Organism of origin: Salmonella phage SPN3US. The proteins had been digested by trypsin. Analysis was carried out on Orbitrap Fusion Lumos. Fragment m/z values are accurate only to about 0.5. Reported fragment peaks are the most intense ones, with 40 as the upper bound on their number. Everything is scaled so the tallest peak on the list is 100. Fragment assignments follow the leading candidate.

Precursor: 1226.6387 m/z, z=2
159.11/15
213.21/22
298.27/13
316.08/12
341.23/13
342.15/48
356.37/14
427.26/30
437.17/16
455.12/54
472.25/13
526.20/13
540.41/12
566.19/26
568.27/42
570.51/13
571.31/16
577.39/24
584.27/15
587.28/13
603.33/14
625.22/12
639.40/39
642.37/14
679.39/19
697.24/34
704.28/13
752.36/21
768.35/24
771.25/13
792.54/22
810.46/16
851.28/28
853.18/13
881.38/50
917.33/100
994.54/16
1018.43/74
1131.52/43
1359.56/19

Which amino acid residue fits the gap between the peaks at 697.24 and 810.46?
Gap 113.22: leucine or isoleucine (L/I), residue mass 113.08.

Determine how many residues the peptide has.
Length: 22 residues.

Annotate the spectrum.
577.39: y5, 917.33: y8 +PNE, 1018.43: y9 +T, 1131.52: y10 +I, 1359.56: y12 +DI, 455.12: b4, 584.27: b5 +E, 697.24: b6 +L, 810.46: b7 +L, 881.38: b8 +A, 994.54: b9 +L, 437.17: b4-H2O, 566.19: b5-H2O, 679.39: b6-H2O, 792.54: b7-H2O, 427.26: a4

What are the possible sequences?
ELPDELLALVDIITPNETEAEK
Probability: 99%
Other candidates: -